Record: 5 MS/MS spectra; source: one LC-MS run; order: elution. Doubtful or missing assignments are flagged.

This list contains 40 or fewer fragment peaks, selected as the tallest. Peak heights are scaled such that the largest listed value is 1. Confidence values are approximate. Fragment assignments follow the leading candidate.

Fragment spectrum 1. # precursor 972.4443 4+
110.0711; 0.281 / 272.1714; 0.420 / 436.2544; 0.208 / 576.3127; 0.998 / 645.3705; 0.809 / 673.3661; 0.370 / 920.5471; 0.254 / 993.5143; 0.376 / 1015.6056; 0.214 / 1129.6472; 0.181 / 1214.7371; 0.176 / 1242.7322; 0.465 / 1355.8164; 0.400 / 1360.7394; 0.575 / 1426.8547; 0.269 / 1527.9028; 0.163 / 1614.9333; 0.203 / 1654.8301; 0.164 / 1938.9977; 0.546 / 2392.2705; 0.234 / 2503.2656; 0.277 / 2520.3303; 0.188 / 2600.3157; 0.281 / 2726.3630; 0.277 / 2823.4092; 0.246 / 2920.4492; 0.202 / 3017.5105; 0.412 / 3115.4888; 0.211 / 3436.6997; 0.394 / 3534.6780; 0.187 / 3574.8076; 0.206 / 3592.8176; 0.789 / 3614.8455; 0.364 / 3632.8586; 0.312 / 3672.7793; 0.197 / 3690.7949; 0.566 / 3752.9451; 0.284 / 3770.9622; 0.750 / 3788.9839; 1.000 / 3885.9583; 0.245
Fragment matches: 272.17 [y(2)+ +PR], 920.55 [y(5)+ +K(tmtpro)SE], 1360.74 [y(9)+], 436.25 [b(1)+ +(tmtpro)-M], 1939.00 [y(14)-H3PO4+], 2503.27 [y(20)-H3PO4+], 2600.32 [y(21)-H3PO4+], 3115.49 [y(26)-H3PO4+], 576.31 [b(3)-H3PO4+], 673.37 [b(4)-H3PO4+], 110.07 [Imm-H]
Likeliest peptide: (tmtpro)-MAS(ph)PPPS(ph)GPPSAAHTPFHQS(ph)PVEDK(tmtpro)SEPR
Confidence in the match: 70%
Lower-ranked matches: (tmtpro)-MAS(ph)PPPSGPPSAAHT(ph)PFHQS(ph)PVEDK(tmtpro)SEPR 10%
Too few site-determining ions to place the modification firmly.

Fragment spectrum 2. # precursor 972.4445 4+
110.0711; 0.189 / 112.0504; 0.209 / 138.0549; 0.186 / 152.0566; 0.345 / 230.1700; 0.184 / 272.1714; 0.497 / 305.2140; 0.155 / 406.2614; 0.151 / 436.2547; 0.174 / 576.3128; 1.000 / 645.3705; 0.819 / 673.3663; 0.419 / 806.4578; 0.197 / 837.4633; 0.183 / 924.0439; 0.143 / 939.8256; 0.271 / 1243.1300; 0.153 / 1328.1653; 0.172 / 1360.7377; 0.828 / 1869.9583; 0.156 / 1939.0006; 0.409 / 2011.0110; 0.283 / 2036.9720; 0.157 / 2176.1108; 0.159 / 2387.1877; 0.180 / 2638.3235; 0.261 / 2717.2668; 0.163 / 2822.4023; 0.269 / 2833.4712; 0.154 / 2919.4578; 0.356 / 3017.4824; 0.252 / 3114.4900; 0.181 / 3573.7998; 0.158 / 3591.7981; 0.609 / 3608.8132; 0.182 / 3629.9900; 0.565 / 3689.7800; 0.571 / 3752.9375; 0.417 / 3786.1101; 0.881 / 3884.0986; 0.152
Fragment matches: 272.17 [y(2)+ +PR], 1360.74 [y(9)+], 2036.97 [y(14)+], 436.25 [b(1)+ +(tmtpro)-M], 1939.00 [y(14)-H3PO4+], 576.31 [b(3)-H3PO4+], 673.37 [b(4)-H3PO4+], 110.07 [Imm-H], 305.21 [tag ion]
Likeliest peptide: (tmtpro)-MAS(ph)PPPSGPPSAAHT(ph)PFHQS(ph)PVEDK(tmtpro)SEPR
Confidence in the match: 30%
Lower-ranked matches: (tmtpro)-MAS(ph)PPPSGPPS(ph)AAHTPFHQS(ph)PVEDK(tmtpro)SEPR 15%; (tmtpro)-MAS(ph)PPPS(ph)GPPSAAHTPFHQS(ph)PVEDK(tmtpro)SEPR 15%
Too few site-determining ions to place the modification firmly.

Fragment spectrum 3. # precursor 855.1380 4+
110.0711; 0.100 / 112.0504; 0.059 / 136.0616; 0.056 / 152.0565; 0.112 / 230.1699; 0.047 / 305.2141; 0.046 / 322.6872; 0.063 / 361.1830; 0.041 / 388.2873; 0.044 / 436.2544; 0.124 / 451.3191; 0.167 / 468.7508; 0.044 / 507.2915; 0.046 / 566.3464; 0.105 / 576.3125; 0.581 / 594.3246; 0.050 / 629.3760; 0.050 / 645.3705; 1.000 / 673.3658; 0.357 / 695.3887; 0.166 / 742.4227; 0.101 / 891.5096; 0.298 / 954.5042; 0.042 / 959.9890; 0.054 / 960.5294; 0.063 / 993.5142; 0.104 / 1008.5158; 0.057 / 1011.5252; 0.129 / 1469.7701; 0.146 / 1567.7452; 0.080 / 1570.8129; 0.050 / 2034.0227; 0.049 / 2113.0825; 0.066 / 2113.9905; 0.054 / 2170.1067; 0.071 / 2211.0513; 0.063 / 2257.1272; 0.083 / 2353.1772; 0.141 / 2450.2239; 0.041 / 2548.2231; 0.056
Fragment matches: 451.32 [y(1)+ +K(tmtpro)], 566.35 [y(2)+ +D], 695.39 [y(3)+ +E], 891.51 [y(5)+ +PV], 1567.75 [y(10)+], 436.25 [b(1)+ +(tmtpro)-M], 507.29 [b(2)+ +A], 960.53 [y(6)-H3PO4+], 1469.77 [y(10)-H3PO4+], 1570.81 [y(11)-H3PO4+], 2113.99 [y(16)-H3PO4+], 2211.05 [y(17)-H3PO4+], 576.31 [b(3)-H3PO4+], 673.37 [b(4)-H3PO4+], 954.50 [b(7)-H3PO4+], 1011.53 [b(8)-H3PO4+], 110.07 [Imm-H], 305.21 [tag ion]
Likeliest peptide: (tmtpro)-MAS(ph)PPPSGPPS(ph)AAHTPFHQS(ph)PVEDK(tmtpro)
Confidence in the match: 60%
Lower-ranked matches: (tmtpro)-MASPPPS(ph)GPPS(ph)AAHTPFHQS(ph)PVEDK(tmtpro) 25%; (tmtpro)-MAS(ph)PPPSGPPSAAHT(ph)PFHQS(ph)PVEDK(tmtpro) 5%
Too few site-determining ions to place the modification firmly.

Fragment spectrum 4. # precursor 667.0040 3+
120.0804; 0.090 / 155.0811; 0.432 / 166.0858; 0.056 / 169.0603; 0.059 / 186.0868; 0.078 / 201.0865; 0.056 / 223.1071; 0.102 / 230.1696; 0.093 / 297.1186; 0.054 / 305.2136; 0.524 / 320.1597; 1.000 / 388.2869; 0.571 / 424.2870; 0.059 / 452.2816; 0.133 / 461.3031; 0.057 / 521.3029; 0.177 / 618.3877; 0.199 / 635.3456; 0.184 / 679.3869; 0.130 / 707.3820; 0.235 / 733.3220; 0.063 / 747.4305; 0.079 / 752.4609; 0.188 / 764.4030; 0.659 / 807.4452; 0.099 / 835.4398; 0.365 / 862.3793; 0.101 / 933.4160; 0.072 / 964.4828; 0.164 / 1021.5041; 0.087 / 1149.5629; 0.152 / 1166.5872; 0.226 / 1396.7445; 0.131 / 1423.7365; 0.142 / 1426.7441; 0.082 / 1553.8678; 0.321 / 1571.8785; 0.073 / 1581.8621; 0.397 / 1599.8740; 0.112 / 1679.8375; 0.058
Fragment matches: 166.09 [y(1)+ +F], 223.11 [y(2)+ +G], 320.16 [y(3)+ +P], 752.46 [y(4)+ +K(tmtpro)], 452.28 [b(1)+ +(tmtpro)-F], 862.38 [b(4)+ +S(ph)WG], 933.42 [b(5)+ +A], 1679.84 [b(9)+], 521.30 [b(2)-H3PO4+], 707.38 [b(3)-H3PO4+], 764.40 [b(4)-H3PO4+], 835.44 [b(5)-H3PO4+], 964.48 [b(6)-H3PO4+], 1021.50 [b(7)-H3PO4+], 1149.56 [b(8)-H3PO4+], 1581.86 [b(9)-H3PO4+], 424.29 [a(1)+], 155.08 [internal-PG], 186.09 [internal-GQ], 201.09 [internal-AE], 618.39 [internal-GQK(tmtpro)], 747.43 [internal-EGQK(tmtpro)], 120.08 [Imm-F], 305.21 [tag ion]
Likeliest peptide: (tmtpro)-FS(ph)WGAEGQK(tmtpro)PGF
Confidence in the match: 99%
Lower-ranked matches: none found

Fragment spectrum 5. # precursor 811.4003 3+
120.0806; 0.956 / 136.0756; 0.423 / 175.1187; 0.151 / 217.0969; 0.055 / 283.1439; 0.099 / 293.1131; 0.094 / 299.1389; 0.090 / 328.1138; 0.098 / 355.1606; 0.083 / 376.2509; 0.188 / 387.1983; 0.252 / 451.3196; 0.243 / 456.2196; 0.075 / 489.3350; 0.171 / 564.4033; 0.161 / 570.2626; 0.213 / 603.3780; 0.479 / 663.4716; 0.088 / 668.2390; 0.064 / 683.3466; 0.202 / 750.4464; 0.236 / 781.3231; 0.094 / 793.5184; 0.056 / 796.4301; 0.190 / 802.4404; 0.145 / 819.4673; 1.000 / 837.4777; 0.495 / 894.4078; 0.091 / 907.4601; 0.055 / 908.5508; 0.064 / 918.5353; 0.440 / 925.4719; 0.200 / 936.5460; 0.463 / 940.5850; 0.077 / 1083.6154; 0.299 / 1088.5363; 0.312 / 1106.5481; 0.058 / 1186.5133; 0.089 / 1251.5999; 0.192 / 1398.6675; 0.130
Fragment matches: 175.12 [y(1)+ +R], 387.20 [y(3)+ +PD], 668.24 [y(5)+ +NS(ph)], 781.32 [y(6)+ +L], 894.41 [y(7)+ +I], 1186.51 [y(9)+ +YE], 376.25 [b(1)+ +(tmtpro)-A], 489.34 [b(2)+ +L], 603.38 [b(3)+ +N], 750.45 [b(4)+ +F], 837.48 [b(5)+ +S], 936.55 [b(6)+ +V], 1083.62 [b(7)+ +F], 456.22 [y(4)-H3PO4+], 570.26 [y(5)-H3PO4+], 683.35 [y(6)-H3PO4+], 796.43 [y(7)-H3PO4+], 925.47 [y(8)-H3PO4+], 1088.54 [y(9)-H3PO4+], 1251.60 [y(10)-H3PO4+], 1398.67 [y(11)-H3PO4+], 819.47 [b(5)-H2O+], 918.54 [b(6)-H2O+], 908.55 [a(6)+], 293.11 [internal-YE], 120.08 [Imm-F], 136.08 [Imm-Y]
Likeliest peptide: (tmtpro)-ALNFSVFYYEILNS(ph)PDR
Confidence in the match: 99%
Lower-ranked matches: none found

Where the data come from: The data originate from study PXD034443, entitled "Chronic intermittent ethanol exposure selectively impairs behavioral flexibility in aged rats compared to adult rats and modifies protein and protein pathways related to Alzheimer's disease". Biological source: Rattus norvegicus. Sample conditions: material: hippocampus; time: young adult (8 weeks old at start); extract: phosphopeptide enrichment; tmt mix: ethanol gavage and water gavage rats; fraction: 10. Digestion enzyme: trypsin. The experiment used Q Exactive HF as its mass spectrometer.